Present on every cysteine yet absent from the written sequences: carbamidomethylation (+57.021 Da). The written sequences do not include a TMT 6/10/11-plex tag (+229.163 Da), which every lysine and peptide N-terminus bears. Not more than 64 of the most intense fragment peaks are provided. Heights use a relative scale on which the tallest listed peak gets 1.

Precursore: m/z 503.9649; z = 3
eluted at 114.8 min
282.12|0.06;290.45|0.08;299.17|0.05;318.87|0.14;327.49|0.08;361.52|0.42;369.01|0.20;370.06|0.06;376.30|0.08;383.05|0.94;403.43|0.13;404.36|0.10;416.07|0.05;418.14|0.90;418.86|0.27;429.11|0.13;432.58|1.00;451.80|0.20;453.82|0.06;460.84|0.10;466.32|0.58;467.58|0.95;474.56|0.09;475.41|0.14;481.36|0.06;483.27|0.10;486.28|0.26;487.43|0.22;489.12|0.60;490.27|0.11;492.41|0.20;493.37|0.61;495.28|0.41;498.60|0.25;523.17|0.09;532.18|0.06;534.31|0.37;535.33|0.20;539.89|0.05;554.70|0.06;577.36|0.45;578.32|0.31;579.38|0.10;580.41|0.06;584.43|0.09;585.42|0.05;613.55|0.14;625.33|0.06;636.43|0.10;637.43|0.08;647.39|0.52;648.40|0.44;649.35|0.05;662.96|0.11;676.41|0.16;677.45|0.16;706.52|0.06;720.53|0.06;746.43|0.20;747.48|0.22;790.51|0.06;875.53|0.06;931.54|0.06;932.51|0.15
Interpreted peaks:
- 403.43: y3
- 534.31: y4
- 647.39: y5
- 746.43: y6
- 931.54: y8
- 523.17: y9²⁺
- 290.45: b3²⁺
- 636.43: b4
- 318.87: b4²⁺
- 383.05: b5²⁺
- 432.58: b6²⁺
- 489.12: b7²⁺
- 554.70: b8²⁺
- 466.32: b2 or y8²⁺
Top hit: VHIGQVIMS(fo)IR, probability 80%
Neutral mass: 1508.873 Da

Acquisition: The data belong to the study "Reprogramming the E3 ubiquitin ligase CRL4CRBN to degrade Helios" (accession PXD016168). Sample: Homo sapiens. Conditions of this sample: run type: fraction series; strain: Jurkat; material: cells; health: T-cell acute lymphoblastic leukemia cell line; time: 4 hours; tmt channels: vehicle (DMSO) x3, ALV1 1 µM, ALV2 1 µM; fraction: 8. Protein cleavage by trypsin. The spectra come from Orbitrap Fusion Lumos, and fragmentation was by CID. Low-resolution MS/MS; allow 0.5 m/z on fragment masses.